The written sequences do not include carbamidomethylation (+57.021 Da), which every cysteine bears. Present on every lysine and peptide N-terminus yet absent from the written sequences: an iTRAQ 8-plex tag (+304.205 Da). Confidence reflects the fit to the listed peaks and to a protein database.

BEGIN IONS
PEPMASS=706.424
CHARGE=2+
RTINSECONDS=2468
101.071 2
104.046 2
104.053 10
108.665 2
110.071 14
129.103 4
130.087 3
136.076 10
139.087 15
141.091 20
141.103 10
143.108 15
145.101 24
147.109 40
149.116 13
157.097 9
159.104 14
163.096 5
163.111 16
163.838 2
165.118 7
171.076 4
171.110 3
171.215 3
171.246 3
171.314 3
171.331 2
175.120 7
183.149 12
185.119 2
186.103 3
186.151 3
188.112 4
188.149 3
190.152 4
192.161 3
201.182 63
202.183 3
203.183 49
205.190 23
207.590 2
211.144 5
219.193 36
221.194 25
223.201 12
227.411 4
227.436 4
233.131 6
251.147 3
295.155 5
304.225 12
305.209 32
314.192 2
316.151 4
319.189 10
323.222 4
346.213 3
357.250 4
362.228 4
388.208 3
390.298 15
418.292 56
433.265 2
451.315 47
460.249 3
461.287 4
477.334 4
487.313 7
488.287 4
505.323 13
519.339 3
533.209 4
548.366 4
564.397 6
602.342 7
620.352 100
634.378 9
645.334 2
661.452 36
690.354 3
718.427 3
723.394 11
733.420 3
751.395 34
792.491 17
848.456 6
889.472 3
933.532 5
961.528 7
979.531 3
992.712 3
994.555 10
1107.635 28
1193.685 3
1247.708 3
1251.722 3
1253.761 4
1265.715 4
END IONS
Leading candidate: LSDMPLK - near certain
PTMs: only the fixed ones
Matched intensity: 39%
Bond coverage: 6 of 6
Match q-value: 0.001
Neutral mass: 1410.833 Da
Residues whose order the peaks leave open: none
Assignments: [(620.352, "b3"), (418.292, "b1"), (451.315, "y1"), (661.452, "y3"), (751.395, "b4"), (305.209, "cleaved tag"), (792.491, "y4"), (390.298, "a1"), (505.323, "b2"), (723.394, "a4"), (104.053, "immonium M"), (994.555, "y6"), (602.342, "b3-H2O"), (487.313, "b2-H2O"), (961.528, "b6"), (564.397, "y2"), (848.456, "b5"), (933.532, "a6"), (477.334, "a2")]

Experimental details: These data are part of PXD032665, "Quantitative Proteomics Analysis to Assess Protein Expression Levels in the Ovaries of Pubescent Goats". The sample is from Capra hircus. Sample details: strain: Anhui white goat; material: ovary; itraq mix: prepubertal and pubertal ovaries. For digestion, trypsin was used. Spectra from Q Exactive HF.